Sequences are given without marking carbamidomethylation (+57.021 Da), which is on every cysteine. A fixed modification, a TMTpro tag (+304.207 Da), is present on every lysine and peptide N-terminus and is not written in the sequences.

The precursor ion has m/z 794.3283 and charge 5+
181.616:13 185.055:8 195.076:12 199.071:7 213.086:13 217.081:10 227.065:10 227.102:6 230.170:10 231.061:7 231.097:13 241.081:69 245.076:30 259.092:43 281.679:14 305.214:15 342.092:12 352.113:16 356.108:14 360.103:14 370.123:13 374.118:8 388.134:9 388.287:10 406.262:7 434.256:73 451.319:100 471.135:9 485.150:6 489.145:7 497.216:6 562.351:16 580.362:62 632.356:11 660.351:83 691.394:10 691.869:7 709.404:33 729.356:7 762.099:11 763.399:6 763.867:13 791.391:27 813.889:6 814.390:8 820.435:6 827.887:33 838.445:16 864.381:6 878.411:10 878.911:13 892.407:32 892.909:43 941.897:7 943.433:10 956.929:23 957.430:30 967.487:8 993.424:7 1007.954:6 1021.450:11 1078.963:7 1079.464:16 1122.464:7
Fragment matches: 451.319 is y1 +K, 580.362 is y2 +E, 709.404 is y3 +E, 838.445 is y4 +E, 967.487 is y5 +E, 434.256 is b1 +E, 660.351 is b3 +PE, 791.391 is b4 +M, 562.351 is y2-H2O, 281.679 is y2-H2O^2, 691.394 is y3-H2O, 820.435 is y4-H2O, 827.887 is b12-H3PO4^2, 892.407 is b13-H3PO4^2, 956.929 is b14-H3PO4^2, 1021.450 is b15-H3PO4^2, 1078.963 is b16-H3PO4^2, 406.262 is a1, 632.356 is a3, 763.399 is a4, 217.081 is internal ED-CO, 227.065 is internal ED-H2O, 227.102 is internal PE, 231.061 is internal DD, 231.097 is internal EE-CO, 241.081 is internal EE-H2O, 245.076 is internal ED, 259.092 is internal EE, 342.092 is internal DED-H2O, 356.108 is internal EED-H2O, 360.103 is internal DED, 370.123 is internal EEE-H2O, 374.118 is internal EED, 388.134 is internal EEE, 489.145 is internal EDED, 305.214 is intact tag, 892.909 is b13-H3PO4^2 M+1, 957.430 is b14-H3PO4^2 M+1, 1079.464 is b16-H3PO4^2 M+1
Interpretation: EPEMPGPREES[Phospho]EEEEDEDDEEEEEEEK (99%)
PTMs: phosphorylation on S11 | Calculated mass: 3966.6018 Da | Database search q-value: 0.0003 | Species: Homo sapiens | Precursor neutral mass: 3966.605 Da

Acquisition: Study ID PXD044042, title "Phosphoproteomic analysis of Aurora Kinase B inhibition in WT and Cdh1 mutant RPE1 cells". The sample under study is from Homo sapiens. Sample details: strain: RPE1; material: cells; tmt mix: wild type and Cdh1 mutant, barasertib and untreated. Proteins were subjected to digestion with trypsin. Instrument: Orbitrap Eclipse (fragmentation by HCD).